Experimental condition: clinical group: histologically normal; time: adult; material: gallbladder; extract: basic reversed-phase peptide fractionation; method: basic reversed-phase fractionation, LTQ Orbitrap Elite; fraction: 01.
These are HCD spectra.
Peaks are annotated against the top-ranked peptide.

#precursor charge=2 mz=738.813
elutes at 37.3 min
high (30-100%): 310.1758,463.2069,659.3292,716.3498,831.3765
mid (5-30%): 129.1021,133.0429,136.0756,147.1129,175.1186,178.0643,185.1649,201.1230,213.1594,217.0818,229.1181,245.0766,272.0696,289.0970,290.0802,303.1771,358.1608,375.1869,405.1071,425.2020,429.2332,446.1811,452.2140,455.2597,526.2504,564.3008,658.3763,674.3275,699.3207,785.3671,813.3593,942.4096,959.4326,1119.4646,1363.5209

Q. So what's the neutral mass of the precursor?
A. 1475.611 Da; that is (m/z − 1.00728) times 2.

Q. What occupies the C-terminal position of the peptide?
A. That is arginine (R).

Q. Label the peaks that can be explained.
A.
716.3498  y_6
831.3765  y_7
463.2069  y_3
659.3292  y_5
229.1181  b_2
959.4326  y_8
1119.4646  y_9
358.1608  b_3
175.1186  y_1
289.0970  int. C(+57.02)Q
942.4096  y_8-NH3
303.1771  y_2
201.1230  a_2
245.0766  int. DE
272.0696  int. EC(+57.02)-H2O
133.0429  imm(C(cam))
446.1811  y_3-NH3
217.0818  int. DE-CO
290.0802  int. EC(+57.02)
405.1071  int. DEC(+57.02)
699.3207  y_6-NH3

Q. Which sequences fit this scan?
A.
1) IDEC(+57.02)QN(+0.98)GPVC(+57.02)QR (0.99)